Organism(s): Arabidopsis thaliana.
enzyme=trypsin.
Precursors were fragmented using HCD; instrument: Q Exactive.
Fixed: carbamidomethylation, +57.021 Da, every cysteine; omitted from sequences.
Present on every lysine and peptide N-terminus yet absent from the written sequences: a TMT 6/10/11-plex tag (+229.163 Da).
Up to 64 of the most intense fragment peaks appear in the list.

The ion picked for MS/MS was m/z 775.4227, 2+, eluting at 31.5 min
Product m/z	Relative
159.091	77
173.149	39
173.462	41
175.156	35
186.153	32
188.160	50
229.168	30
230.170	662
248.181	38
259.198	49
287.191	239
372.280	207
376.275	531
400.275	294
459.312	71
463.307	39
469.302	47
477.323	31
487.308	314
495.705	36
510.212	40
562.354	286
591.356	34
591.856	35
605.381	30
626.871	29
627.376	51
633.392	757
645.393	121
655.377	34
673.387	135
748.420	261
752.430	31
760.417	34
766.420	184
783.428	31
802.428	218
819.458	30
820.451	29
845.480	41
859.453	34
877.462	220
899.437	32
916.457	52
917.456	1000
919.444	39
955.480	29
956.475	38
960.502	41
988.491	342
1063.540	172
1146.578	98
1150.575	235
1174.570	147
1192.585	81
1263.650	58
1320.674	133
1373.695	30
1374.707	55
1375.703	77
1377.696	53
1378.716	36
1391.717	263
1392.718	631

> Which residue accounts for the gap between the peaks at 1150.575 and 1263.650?
Difference 113.075, in line with leucine or isoleucine (L/I) (residue mass 113.084).

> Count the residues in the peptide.
It has 9 residues.

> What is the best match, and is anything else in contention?
GLSWEDAWK (99%)

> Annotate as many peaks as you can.
376.275: y1, 562.354: y2, 633.392: y3, 748.420: y4, 877.462: y5, 1063.540: y6, 1150.575: y7, 1263.650: y8, 287.191: b1, 400.275: b2, 487.308: b3, 673.387: b4, 802.428: b5, 917.456: b6, 988.491: b7, 1174.570: b8, 859.453: y5-H2O, 469.302: b3-H2O, 655.377: b4-H2O, 899.437: b6-H2O, 259.198: a1, 372.280: a2, 459.312: a3, 645.393: a4, 960.502: a7, 1146.578: a8, 766.420: precursor-H2O^2, 159.091: immonium W, 230.170: intact tag

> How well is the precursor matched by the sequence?
Since the calculated m/z is 775.4244, the error works out to -2.2 ppm.

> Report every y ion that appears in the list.
y1, y2, y3, y4, y5, y6, y7 and y8.

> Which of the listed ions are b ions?
b1, b2, b3, b4, b5, b6, b7 and b8.